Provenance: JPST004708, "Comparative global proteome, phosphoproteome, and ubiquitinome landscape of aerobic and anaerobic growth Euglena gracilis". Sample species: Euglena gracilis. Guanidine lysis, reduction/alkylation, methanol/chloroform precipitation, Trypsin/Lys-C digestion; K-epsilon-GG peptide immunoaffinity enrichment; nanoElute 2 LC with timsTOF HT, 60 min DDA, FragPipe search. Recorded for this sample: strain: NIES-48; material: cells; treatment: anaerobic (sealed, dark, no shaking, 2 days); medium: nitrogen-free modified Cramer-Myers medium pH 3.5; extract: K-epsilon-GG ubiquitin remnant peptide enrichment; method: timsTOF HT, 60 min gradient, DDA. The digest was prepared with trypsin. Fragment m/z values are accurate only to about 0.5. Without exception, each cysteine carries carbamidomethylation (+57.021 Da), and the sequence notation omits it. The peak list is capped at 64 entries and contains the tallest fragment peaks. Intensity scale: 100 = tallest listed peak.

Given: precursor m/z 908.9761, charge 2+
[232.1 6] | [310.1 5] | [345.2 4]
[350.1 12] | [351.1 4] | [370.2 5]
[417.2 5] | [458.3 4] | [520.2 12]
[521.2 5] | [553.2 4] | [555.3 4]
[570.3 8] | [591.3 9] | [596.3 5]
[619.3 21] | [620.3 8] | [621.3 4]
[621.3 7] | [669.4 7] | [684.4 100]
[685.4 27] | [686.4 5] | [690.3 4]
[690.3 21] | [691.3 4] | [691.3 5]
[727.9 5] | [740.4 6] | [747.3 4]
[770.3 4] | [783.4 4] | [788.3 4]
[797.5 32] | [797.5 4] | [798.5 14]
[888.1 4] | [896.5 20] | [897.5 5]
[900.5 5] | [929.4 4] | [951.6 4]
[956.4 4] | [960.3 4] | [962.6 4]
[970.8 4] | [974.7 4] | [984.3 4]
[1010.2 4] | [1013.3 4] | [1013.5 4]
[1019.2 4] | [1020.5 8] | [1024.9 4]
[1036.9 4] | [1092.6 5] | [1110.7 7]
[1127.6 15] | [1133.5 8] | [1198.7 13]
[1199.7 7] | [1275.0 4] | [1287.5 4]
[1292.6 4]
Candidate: MAM[+15.9949]LGVAGCLIPELLGR 0.55; M[+15.9949]AMLGVAGCLIPELLGR 0.40
The doubt is over which residue is modified.
Ion assignments (top candidate):
684.4 → y6
797.5 → y7
685.4 → y6 iso1
690.3 → b7
619.3 → b6
1127.6 → y10
1198.7 → y11
520.2 → b5
350.1 → b3
591.3 → a6
620.3 → b6 iso1
570.3 → y5-NH3
1133.5 → b11
1020.5 → b10
1199.7 → y11 iso1
232.1 → y2
521.2 → b5 iso1
691.3 → b7 iso1
747.3 → b8
351.1 → b3 iso1
458.3 → y4
345.2 → y3